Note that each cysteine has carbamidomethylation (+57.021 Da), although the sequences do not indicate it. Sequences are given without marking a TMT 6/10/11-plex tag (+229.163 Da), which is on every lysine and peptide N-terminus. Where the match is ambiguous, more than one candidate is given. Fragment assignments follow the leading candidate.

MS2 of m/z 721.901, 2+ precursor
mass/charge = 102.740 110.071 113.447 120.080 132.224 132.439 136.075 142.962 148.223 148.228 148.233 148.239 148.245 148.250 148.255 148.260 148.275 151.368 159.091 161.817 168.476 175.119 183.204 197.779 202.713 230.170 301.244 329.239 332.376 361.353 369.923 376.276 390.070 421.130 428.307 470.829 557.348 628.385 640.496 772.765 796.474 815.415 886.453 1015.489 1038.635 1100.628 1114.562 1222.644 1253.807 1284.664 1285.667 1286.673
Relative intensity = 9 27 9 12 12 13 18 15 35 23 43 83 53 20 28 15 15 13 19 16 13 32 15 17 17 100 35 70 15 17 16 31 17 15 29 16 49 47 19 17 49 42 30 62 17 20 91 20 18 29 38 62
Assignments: 175.119 -> y1 +R, 815.415 -> y8, 886.453 -> y9 +A, 1015.489 -> y10 +E, 1114.562 -> y11 +V, 329.239 -> b1 +V, 428.307 -> b2 +V, 557.348 -> b3 +E, 628.385 -> b4 +A, 796.474 -> b6 +PA, 301.244 -> a1, 159.091 -> immonium W, 230.170 -> intact tag
Likeliest peptide: VVEAPAWAGSAR
Reliability: 0.90
Theoretical neutral mass: 1441.7881 Da
Explained intensity: 42%
Order not fixed by the main ion series: P5-A6, W7-A11

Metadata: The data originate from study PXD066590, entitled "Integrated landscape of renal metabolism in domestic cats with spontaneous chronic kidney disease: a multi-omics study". This sample is of Felis catus origin. The proteins were cleaved with trypsin. The data come from Orbitrap Fusion Lumos.